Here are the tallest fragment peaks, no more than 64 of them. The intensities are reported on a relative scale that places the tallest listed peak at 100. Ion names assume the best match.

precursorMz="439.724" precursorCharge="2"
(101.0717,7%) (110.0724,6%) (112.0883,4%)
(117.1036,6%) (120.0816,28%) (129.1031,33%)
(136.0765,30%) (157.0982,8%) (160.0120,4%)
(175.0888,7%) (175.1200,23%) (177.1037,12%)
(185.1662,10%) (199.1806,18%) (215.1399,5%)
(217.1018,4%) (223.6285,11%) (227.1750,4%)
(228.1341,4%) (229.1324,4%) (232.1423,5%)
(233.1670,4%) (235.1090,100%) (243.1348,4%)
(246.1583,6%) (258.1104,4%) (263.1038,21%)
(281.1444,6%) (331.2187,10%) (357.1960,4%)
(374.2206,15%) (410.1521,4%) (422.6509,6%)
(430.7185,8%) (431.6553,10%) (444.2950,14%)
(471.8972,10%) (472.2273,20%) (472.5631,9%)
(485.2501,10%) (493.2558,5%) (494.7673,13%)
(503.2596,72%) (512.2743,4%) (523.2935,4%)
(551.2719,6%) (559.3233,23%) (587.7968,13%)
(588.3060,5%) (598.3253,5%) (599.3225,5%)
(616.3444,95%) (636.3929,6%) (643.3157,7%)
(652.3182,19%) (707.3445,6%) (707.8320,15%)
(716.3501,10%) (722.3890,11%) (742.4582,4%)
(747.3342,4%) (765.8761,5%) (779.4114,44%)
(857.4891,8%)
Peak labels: 175.1200 [y1]; 246.1583 [y2]; 374.2206 [y3]; 503.2596 [y4]; 616.3444 [y5]; 263.1038 [b2]; 229.1324 [y2-NH3]; 485.2501 [y4-H2O]; 599.3225 [y5-NH3]; 235.1090 [a2]; 430.7185 [p-H2O^2]; 215.1399 [internal-LE-CO]; 243.1348 [internal-LE]; 258.1104 [internal-EQ]; 101.0717 [imm. Q]; 112.0883 [imm. R-NH3]; 120.0816 [imm. F]
Match: DFLEQAR, probability 0.99
Mods: none; Formula: C38H59N11O13; Monoisotopic mass: 877.4294 Da; Intensity explained: 46%; Cleavages seen: 5 of 6; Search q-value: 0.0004; Species: Acididesulfobacillus acetoxydans
Another precursor seems to contribute: VGYDLVGR (2+, m/z 439.74): 157.0982 [b2]; 232.1423 [y2]; 444.2950 [y4]; 559.3233 [y5]; 722.3890 [y6]; 779.4114 [y7]

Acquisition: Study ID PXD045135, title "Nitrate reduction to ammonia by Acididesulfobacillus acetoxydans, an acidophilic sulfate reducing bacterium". Sample from Acididesulfobacillus acetoxydans. Sample conditions: strain: DSM 29876; material: cells; medium: anoxic basal medium with glycerol and yeast extract; time: mid-exponential phase; treatment: sulfate as electron acceptor (20 mM sulfate). Proteins were digested with trypsin. Spectra were acquired by HCD fragmentation; the instrument was Orbitrap Exploris 480.